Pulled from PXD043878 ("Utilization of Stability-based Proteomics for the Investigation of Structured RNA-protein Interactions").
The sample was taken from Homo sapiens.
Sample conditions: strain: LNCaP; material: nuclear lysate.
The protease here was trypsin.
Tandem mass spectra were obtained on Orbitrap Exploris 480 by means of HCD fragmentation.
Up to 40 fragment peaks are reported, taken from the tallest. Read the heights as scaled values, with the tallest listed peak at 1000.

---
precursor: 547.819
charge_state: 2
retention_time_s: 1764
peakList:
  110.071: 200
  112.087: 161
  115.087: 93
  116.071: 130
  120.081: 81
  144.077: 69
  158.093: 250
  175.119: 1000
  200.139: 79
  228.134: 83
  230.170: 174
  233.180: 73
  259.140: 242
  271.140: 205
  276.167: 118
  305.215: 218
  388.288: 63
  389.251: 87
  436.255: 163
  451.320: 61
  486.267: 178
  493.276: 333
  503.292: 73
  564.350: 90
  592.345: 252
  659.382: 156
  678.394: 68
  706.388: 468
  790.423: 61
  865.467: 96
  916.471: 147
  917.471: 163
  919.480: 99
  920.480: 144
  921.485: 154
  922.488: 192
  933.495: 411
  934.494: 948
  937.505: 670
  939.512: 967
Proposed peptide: [TMTpro]-MGVNLTR (very strong)
Chemical formula: C40[13C]7H84N12[15N]2O13S | Calculated mass: 1093.6239 Da | Share of listed intensity explained: 44% | Cleavages seen: 6 of 6 | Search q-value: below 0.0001 | Organism: Homo sapiens | Measured neutral mass: 1093.623 Da | Stretches of unproven order: none
Peak annotations:
y1	175.119
b4	706.388
b2	493.276
b3	592.345
y1-NH3	158.093
y2-NH3	259.140
tag ion	305.215
int GVN	271.140
y4-NH3	486.267
b1	436.255
Imm-R-NH3	112.087
y6	659.382
y2	276.167
a3	564.350
y3	389.251
y4	503.292
a4	678.394